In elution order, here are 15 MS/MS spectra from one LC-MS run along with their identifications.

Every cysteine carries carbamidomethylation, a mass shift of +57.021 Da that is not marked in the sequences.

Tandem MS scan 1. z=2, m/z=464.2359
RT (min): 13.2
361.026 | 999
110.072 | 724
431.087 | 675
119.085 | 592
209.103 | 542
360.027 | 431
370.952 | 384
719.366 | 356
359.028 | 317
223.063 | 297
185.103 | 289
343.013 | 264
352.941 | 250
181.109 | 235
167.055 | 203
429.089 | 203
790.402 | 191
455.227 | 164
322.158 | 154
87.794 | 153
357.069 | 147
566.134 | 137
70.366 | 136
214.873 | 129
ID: HAGESLSAR
How sure: 0.90
Error: +0.3 ppm
Bond coverage: 2 of 8
Species: Bacillus atrophaeus
Matched peaks: y7 = 719.366, y8 = 790.402, b2 = 209.103, a2 = 181.109, parent-18^2+ = 455.227, Imm-H = 110.072

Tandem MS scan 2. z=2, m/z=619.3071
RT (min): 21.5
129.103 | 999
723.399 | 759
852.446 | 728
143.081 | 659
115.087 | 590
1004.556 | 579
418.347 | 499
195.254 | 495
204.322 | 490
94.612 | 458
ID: AANEEATFEKK
How sure: 0.90
Error: +0.8 ppm
Bond coverage: 3 of 10
Species: Bacillus atrophaeus
Matched peaks: y6 = 723.399, y7 = 852.446, b2 = 143.081, y1-18 = 129.103, a2 = 115.087

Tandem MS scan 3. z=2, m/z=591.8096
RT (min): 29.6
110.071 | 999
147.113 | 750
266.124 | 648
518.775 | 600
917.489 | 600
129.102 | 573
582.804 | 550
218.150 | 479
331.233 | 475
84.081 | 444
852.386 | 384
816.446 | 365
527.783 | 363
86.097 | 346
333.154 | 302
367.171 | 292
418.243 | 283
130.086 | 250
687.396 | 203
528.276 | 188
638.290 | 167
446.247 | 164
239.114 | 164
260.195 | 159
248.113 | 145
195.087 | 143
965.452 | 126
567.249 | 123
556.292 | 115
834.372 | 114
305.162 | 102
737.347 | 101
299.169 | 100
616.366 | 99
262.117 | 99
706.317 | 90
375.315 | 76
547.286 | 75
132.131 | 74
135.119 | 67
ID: AGHTEAAVDLAK
How sure: 0.99
Error: +0.5 ppm
Bond coverage: 11 of 11
Species: Bacillus atrophaeus
Matched peaks: y1 = 147.113, y2 = 218.150, y3 = 331.233, y6 = 616.366, y7 = 687.396, y8 = 816.446, y9 = 917.489, y10^2+ = 527.783, y11^2+ = 556.292, b3 = 266.124, b4 = 367.171, b6 = 567.249, b7 = 638.290, b8 = 737.347, b9 = 852.386, b10 = 965.452, y1-18 = 129.102, y1-17 = 130.086, y10-18^2+ = 518.775, y11-18^2+ = 547.286, b3-18 = 248.113, b9-18 = 834.372, parent-18^2+ = 582.804, internal GH = 195.087, internal HT = 239.114, Imm-K-17 = 84.081, Imm-L/I = 86.097, Imm-H = 110.071

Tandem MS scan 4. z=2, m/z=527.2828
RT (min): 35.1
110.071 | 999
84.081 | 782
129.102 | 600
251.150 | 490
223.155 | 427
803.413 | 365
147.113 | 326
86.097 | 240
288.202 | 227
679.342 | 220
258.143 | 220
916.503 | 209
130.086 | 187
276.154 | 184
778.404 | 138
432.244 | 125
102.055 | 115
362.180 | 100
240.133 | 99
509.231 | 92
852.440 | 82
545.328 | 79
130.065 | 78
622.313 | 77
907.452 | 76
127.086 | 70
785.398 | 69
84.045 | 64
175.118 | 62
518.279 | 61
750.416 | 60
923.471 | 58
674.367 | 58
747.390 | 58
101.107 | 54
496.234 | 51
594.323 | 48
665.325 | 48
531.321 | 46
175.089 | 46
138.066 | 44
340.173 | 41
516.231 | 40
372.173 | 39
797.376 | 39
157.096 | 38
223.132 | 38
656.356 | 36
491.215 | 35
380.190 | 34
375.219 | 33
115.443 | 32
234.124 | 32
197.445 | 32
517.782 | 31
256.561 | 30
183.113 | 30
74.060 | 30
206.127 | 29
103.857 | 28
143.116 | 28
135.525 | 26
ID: HLEEIGVEK
How sure: 0.99
Error: +0.8 ppm
Bond coverage: 8 of 8
Species: Bacillus atrophaeus
Matched peaks: y1 = 147.113, y2 = 276.154, y3 = 375.219, y4 = 432.244, y5 = 545.328, y6 = 674.367, y7 = 803.413, y8 = 916.503, b2 = 251.150, b3 = 380.190, b4 = 509.231, b5 = 622.313, b6 = 679.342, b6^2+ = 340.173, b7 = 778.404, b8 = 907.452, y1-18 = 129.102, y1-17 = 130.086, y2-18 = 258.143, y6-18 = 656.356, y7-18 = 785.398, b3-18 = 362.180, a2 = 223.155, a5 = 594.323, a7 = 750.416, parent-18^2+ = 518.279, internal GV = 157.096, internal LEE = 372.173, Imm-E-18 = 84.045, Imm-K-17 = 84.081, Imm-L/I = 86.097, Imm-K = 101.107, Imm-E = 102.055, Imm-H = 110.071

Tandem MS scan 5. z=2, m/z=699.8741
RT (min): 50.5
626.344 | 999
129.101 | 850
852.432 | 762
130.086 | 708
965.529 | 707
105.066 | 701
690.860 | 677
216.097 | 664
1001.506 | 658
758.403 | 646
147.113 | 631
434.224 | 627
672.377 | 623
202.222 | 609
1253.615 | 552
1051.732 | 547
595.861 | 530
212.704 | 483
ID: LRQPMPELTGEK
How sure: 0.90
Error: -0.0 ppm
Bond coverage: 5 of 11
Species: Bacillus atrophaeus
Matched peaks: y1 = 147.113, y4 = 434.224, y9 = 1001.506, b5 = 626.344, b7 = 852.432, b8 = 965.529, y1-18 = 129.101, y1-17 = 130.086, parent-18^2+ = 690.860

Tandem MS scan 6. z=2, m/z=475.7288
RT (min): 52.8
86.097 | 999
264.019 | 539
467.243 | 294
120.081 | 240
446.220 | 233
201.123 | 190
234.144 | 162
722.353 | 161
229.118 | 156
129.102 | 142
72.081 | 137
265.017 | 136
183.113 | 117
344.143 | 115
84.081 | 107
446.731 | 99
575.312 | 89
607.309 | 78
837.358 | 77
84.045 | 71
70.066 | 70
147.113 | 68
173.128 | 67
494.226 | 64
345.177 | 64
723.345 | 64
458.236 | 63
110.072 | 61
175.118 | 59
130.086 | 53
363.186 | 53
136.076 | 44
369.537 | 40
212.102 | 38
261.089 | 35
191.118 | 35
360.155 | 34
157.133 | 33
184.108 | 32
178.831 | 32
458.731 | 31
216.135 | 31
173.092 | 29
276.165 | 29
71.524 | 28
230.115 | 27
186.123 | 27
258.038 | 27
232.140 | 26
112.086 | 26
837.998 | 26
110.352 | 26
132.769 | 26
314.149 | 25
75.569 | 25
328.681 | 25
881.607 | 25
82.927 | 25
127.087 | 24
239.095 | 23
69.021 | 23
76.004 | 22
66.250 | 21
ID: LDDLMESK
How sure: 0.99
Error: +0.4 ppm
Bond coverage: 7 of 7
Species: Bacillus atrophaeus
Matched peaks: y1 = 147.113, y2 = 234.144, y3 = 363.186, y4 = 494.226, y5 = 607.309, y7 = 837.358, b2 = 229.118, b3 = 344.143, y1-18 = 129.102, y1-17 = 130.086, y2-18 = 216.135, y3-18 = 345.177, a2 = 201.123, internal DLM = 360.155, Imm-E-18 = 84.045, Imm-K-17 = 84.081, Imm-L/I = 86.097

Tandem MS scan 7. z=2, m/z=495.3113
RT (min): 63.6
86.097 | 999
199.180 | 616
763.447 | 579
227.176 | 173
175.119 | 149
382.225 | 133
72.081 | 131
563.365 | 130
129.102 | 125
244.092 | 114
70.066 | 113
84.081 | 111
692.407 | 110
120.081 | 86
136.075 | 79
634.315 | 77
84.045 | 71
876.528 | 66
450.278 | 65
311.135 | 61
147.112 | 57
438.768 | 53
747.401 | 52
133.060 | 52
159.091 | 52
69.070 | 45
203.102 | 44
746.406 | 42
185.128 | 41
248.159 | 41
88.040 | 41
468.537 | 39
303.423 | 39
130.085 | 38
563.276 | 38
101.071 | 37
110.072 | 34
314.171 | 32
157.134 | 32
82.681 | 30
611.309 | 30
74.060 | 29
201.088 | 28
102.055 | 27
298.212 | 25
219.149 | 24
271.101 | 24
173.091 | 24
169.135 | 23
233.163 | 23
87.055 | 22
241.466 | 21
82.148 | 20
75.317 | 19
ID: IIAEIFKR
How sure: 0.99
Error: +1.1 ppm
Bond coverage: 6 of 7
Species: Bacillus atrophaeus
Matched peaks: y1 = 175.119, y3 = 450.278, y4 = 563.365, y5 = 692.407, y6 = 763.447, y6^2+ = 382.225, y7 = 876.528, y7^2+ = 438.768, b2 = 227.176, b3 = 298.212, a2 = 199.180, internal IA-28 = 157.134, internal AE-28 = 173.091, internal IA = 185.128, internal AE = 201.088, internal IAE = 314.171, Imm-E-18 = 84.045, Imm-K-17 = 84.081, Imm-L/I = 86.097, Imm-E = 102.055, Imm-F = 120.081

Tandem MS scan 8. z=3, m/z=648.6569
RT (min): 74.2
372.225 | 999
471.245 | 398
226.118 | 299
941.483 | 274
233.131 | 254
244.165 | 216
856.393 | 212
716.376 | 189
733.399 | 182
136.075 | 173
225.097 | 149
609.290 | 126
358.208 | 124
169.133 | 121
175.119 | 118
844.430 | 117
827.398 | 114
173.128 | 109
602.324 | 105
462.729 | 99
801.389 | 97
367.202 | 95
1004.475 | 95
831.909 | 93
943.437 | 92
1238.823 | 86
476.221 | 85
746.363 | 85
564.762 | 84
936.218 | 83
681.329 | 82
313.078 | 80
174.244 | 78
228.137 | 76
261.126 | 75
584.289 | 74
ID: VAKEEPSDFPQNMLNPK
How sure: 0.90
Error: +1.5 ppm
Bond coverage: 7 of 16
Species: Bacillus atrophaeus
Matched peaks: y2 = 244.165, y3 = 358.208, y5 = 602.324, y6 = 716.376, y7 = 844.430, y8 = 941.483, y8^2+ = 471.245, b8 = 856.393, y7-17 = 827.398, y8-17^2+ = 462.729

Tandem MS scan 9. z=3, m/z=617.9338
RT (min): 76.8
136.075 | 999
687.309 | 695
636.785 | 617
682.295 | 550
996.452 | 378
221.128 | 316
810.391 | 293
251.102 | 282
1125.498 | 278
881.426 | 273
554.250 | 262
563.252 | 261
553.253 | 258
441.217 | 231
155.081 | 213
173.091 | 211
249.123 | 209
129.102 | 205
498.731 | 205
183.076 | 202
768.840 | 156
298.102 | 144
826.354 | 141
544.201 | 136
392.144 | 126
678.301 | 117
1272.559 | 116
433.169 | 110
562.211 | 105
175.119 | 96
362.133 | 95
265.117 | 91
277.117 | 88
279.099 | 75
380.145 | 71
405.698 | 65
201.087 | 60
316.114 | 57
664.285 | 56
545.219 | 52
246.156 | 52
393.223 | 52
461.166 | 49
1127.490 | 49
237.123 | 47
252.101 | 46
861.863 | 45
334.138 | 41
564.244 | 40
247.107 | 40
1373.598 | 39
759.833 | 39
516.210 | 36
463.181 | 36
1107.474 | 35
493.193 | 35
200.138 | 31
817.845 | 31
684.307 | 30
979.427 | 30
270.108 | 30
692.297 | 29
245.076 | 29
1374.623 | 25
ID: EADYTFEDAKECFAR
How sure: 0.99
Error: +0.8 ppm
Bond coverage: 13 of 14
Species: Bacillus atrophaeus
Matched peaks: y1 = 175.119, y2 = 246.156, y3 = 393.223, y4 = 553.253, y5 = 682.295, y6 = 810.391, y6^2+ = 405.698, y7 = 881.426, y7^2+ = 441.217, y8 = 996.452, y8^2+ = 498.731, y9 = 1125.498, y9^2+ = 563.252, y10 = 1272.559, y10^2+ = 636.785, y11 = 1373.598, y11^2+ = 687.309, y12^2+ = 768.840, y13^2+ = 826.354, b2 = 201.087, b3 = 316.114, y5-18 = 664.285, y8-17 = 979.427, y9-18 = 1107.474, y9-18^2+ = 554.250, y11-18^2+ = 678.301, y12-18^2+ = 759.833, y13-17^2+ = 817.845, b2-18 = 183.076, b3-18 = 298.102, b4-18 = 461.166, b5-18 = 562.211, a2 = 173.091, internal AK = 200.138, internal TF-28 = 221.128, internal YT-28 = 237.123, internal ED = 245.076, internal YT-18 = 247.107, internal TF = 249.123, internal DY-28 = 251.102, internal YT = 265.117, internal FE = 277.117, internal DY = 279.099, internal DYT-18 = 362.133, internal DYT = 380.145, internal FED = 392.144, internal FEDA = 463.181, internal TFED = 493.193, Imm-Y = 136.075

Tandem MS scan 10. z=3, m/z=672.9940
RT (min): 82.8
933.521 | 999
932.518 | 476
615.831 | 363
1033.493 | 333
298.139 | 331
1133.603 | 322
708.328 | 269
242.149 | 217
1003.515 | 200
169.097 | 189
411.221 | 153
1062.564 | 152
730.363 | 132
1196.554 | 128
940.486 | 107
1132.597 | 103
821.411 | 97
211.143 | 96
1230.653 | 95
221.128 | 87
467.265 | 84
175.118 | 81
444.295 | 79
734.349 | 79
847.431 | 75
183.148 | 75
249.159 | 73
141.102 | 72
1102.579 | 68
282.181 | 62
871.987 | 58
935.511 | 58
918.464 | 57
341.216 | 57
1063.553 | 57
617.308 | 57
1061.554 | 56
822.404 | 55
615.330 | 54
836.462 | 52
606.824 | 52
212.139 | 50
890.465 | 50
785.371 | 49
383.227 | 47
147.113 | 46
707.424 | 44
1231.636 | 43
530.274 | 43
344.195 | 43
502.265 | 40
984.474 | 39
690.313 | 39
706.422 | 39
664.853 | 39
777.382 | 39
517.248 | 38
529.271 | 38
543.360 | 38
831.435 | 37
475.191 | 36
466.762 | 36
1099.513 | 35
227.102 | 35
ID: TFAREELADYLSSYHSK
How sure: 0.90
Error: +0.6 ppm
Bond coverage: 7 of 16
Species: Bacillus atrophaeus
Matched peaks: y1 = 147.113, y6 = 708.328, y7 = 821.411, y8 = 984.474, b6 = 734.349, b7 = 847.431, b8 = 918.464, b9 = 1033.493, b9^2+ = 517.248, b10 = 1196.554, y6-18 = 690.313, a2 = 221.128, a8 = 890.465

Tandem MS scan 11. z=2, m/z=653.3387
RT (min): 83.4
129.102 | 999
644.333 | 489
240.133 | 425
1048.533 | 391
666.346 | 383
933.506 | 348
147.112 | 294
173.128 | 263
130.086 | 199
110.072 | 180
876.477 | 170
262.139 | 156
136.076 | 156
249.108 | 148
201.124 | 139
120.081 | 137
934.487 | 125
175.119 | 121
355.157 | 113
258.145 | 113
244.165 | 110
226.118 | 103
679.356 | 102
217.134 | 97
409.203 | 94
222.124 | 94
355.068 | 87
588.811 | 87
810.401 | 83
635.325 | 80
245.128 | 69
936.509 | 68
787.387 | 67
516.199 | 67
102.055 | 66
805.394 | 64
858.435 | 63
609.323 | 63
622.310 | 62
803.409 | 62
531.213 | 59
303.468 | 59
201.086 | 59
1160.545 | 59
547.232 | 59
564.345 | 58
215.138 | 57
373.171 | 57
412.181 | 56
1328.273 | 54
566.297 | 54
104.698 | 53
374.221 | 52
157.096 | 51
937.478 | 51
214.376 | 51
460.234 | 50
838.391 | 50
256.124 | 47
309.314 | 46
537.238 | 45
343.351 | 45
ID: EKDGPLGSLFDK
How sure: 0.99
Error: +1.2 ppm
Bond coverage: 9 of 11
Species: Bacillus atrophaeus
Matched peaks: y1 = 147.112, y2 = 262.139, y3 = 409.203, y5 = 609.323, y6 = 666.346, y8 = 876.477, y9 = 933.506, y10 = 1048.533, y11^2+ = 588.811, b2 = 258.145, b3 = 373.171, y1-18 = 129.102, y1-17 = 130.086, b2-18 = 240.133, b3-18 = 355.157, b4-18 = 412.181, b6-18 = 622.310, a1 = 102.055, parent-18^2+ = 644.333, internal SL-28 = 173.128, internal SL = 201.124, Imm-F = 120.081

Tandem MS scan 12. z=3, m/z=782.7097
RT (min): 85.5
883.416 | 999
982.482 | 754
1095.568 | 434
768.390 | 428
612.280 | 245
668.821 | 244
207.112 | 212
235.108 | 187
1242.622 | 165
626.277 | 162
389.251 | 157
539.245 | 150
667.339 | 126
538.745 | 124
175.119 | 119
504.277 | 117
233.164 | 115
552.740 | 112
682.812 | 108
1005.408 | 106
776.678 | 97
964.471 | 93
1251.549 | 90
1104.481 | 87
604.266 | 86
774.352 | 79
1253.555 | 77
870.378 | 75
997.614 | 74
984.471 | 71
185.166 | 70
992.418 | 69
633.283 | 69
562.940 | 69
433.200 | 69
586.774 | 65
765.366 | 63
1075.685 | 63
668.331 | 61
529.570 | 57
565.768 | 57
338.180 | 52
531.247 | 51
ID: YAETHKDCVFLVDTYDTIR
How sure: 0.99
Error: +3.2 ppm
Bond coverage: 11 of 18
Species: Bacillus atrophaeus
Matched peaks: y1 = 175.119, y3 = 389.251, y4 = 504.277, y5 = 667.339, y6 = 768.390, y7 = 883.416, y8 = 982.482, y9 = 1095.568, y10 = 1242.622, b2 = 235.108, b8 = 1005.408, b9 = 1104.481, b9^2+ = 552.740, b10 = 1251.549, b10^2+ = 626.277, b11^2+ = 682.812, y7-18^2+ = 433.200, y8-18 = 964.471, a2 = 207.112

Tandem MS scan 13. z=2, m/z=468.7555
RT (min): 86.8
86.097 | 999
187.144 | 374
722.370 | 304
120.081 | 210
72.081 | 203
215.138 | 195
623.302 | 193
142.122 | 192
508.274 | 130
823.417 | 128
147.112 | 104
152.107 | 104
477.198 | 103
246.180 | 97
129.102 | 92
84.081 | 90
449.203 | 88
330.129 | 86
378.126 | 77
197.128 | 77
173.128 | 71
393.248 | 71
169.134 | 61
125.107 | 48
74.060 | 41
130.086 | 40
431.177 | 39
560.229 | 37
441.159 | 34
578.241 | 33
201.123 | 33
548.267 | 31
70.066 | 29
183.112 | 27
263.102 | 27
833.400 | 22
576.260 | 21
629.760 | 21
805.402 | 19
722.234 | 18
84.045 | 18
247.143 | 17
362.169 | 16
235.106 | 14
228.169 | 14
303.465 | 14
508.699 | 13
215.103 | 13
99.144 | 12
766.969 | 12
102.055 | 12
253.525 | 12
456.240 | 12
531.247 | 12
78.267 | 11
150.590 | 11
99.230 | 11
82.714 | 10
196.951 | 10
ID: LTVDDFVK
How sure: 0.99
Error: +0.1 ppm
Bond coverage: 7 of 7
Species: Bacillus atrophaeus
Matched peaks: y1 = 147.112, y2 = 246.180, y3 = 393.248, y4 = 508.274, y5 = 623.302, y6 = 722.370, y7 = 823.417, b2 = 215.138, y1-18 = 129.102, y1-17 = 130.086, y2-18 = 228.169, y7-18 = 805.402, b2-18 = 197.128, a2 = 187.144, internal TV-28 = 173.128, internal TV-18 = 183.112, internal TV = 201.123, internal VD = 215.103, internal DF-28 = 235.106, internal FV = 247.143, internal DF = 263.102, internal VDD = 330.129, internal DFV = 362.169, internal DDF = 378.126, internal TVDD = 431.177, internal VDDF = 477.198, Imm-V = 72.081, Imm-T = 74.060, Imm-K-17 = 84.081, Imm-L/I = 86.097, Imm-F = 120.081

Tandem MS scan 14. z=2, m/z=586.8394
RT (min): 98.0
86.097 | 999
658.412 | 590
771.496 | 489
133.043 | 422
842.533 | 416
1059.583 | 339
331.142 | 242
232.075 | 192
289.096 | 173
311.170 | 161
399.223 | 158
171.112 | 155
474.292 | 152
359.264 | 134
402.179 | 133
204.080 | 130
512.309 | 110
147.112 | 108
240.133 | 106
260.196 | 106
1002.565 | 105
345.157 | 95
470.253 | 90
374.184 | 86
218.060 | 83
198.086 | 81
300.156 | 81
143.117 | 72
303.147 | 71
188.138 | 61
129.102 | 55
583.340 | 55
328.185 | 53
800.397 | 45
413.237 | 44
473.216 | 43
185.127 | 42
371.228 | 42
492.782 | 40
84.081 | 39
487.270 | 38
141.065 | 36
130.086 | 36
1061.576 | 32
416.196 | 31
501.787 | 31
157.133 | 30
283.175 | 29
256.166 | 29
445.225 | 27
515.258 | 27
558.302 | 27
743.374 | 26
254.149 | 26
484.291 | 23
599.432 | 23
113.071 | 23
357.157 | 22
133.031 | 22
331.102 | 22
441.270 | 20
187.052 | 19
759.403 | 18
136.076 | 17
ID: IGCAIAIDVLK
How sure: 0.99
Error: +0.7 ppm
Bond coverage: 9 of 10
Species: Bacillus atrophaeus
Matched peaks: y1 = 147.112, y2 = 260.196, y3 = 359.264, y4 = 474.292, y6 = 658.412, y7 = 771.496, y8 = 842.533, y9 = 1002.565, y9^2+ = 501.787, y10 = 1059.583, b2 = 171.112, b3 = 331.142, b4 = 402.179, b5 = 515.258, y1-18 = 129.102, y1-17 = 130.086, y9-18^2+ = 492.782, a2 = 143.117, a3 = 303.147, a4 = 374.184, a5 = 487.270, internal AI-28 = 157.133, internal AI = 185.127, internal CA-28 = 204.080, internal GC = 218.060, internal CA = 232.075, internal AIA = 256.166, internal GCA = 289.096, internal AID = 300.156, internal IDV = 328.185, internal CAI = 345.157, internal AIDV = 399.223, internal IAID = 413.237, internal CAIA = 416.196, internal IDVL = 441.270, Imm-K-17 = 84.081, Imm-L/I = 86.097, Imm-C(cam) = 133.043

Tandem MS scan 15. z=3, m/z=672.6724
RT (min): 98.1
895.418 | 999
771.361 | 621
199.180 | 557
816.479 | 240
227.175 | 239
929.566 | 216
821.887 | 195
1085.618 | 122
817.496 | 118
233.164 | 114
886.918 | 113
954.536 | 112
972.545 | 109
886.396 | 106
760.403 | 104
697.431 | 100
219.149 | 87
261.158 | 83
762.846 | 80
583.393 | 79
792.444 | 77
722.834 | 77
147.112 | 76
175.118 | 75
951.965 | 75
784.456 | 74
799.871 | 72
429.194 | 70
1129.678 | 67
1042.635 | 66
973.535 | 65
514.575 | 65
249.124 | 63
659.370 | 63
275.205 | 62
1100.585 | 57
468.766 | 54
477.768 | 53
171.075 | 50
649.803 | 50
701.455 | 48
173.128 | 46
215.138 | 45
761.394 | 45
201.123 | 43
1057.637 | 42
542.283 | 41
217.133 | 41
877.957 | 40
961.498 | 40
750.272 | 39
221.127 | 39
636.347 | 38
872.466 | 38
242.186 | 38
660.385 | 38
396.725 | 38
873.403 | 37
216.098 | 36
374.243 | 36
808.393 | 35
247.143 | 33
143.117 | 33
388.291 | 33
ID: IIFTPFCTEDRQGYLR
How sure: 0.99
Error: +0.9 ppm
Bond coverage: 8 of 15
Species: Bacillus atrophaeus
Matched peaks: y1 = 175.118, y5 = 636.347, y6 = 792.444, y6^2+ = 396.725, y11^2+ = 722.834, y12^2+ = 771.361, y13^2+ = 821.887, y14^2+ = 895.418, y15^2+ = 951.965, b2 = 227.175, b3 = 374.243, y12-17^2+ = 762.846, y14-17^2+ = 886.918, a2 = 199.180, internal FT-28 = 221.127, internal IF-28 = 233.164, internal FT = 249.124, internal IF = 261.158, internal PFCTED = 750.272
Looks chimeric with: LRLTVNSTSLIDEALLKK, 3+, precursor 672.07. Ions: y1 = 147.112, y2 = 275.205, y3 = 388.291, b5 = 583.393, b6 = 697.431, y6 = 701.455, y7 = 816.479, y8 = 929.566, b9 = 972.545, y10 = 1129.678

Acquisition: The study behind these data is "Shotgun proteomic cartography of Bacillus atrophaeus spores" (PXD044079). Organism(s): Bacillus atrophaeus ATCC 9372. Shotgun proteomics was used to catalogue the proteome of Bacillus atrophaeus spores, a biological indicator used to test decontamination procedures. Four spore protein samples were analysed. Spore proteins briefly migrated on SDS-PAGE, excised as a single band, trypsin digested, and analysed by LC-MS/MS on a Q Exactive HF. Sample conditions: strain: ATCC 9372; material: spores; extract: SDS-PAGE single band, trypsin digest. Protease used: trypsin. Instrument | Q Exactive HF.